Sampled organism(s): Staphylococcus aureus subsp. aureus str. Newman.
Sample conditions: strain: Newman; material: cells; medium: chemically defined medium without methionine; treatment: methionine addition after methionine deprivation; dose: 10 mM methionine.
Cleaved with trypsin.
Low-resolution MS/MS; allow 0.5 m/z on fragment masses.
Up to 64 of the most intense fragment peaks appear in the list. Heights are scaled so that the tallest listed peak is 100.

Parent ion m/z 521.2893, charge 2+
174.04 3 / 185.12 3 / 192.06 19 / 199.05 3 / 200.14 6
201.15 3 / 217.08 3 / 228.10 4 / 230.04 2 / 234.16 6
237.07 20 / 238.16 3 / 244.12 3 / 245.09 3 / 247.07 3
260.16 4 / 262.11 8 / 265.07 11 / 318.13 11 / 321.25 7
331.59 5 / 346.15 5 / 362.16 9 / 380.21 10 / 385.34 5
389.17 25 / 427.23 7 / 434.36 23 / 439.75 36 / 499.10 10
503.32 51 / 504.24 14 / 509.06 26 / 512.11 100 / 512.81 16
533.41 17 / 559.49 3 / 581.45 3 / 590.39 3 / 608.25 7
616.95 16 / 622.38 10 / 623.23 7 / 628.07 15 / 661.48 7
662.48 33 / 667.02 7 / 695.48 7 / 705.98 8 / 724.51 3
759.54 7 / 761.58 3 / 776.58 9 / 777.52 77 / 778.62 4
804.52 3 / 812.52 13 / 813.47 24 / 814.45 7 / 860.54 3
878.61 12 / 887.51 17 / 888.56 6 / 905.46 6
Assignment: YTDEVIR[Label:13C(6)15N(4)]K[Label:13C(6)15N(2)] (0.99)
Modifications: a heavy SILAC label on R7 and a heavy SILAC label on K8 | Chemical formula: C33[13C]12H74N6[15N]6O15 | Intensity explained: 50% | Bonds covered: 7 of 7 | From protein: Sigma factor sigB regulation protein (rsbU, A0A0H3KE27) | Taxon: Staphylococcus aureus | Precursor neutral mass: 1040.564 Da
Ion assignments: 237.07 a2 | 247.07 b2-H2O | 265.07 b2 | 321.25 y2 | 362.16 b3-H2O | 380.21 b3 | 434.36 y3 | 439.75 y7++ | 512.11 p-H2O++ | 533.41 y4 | 608.25 b5 | 662.48 y5 | 759.54 y6-H2O | 777.52 y6 | 778.62 y6 iso1 | 860.54 y7-H2O | 878.61 y7 | 887.51 b7 | 888.56 b7 iso1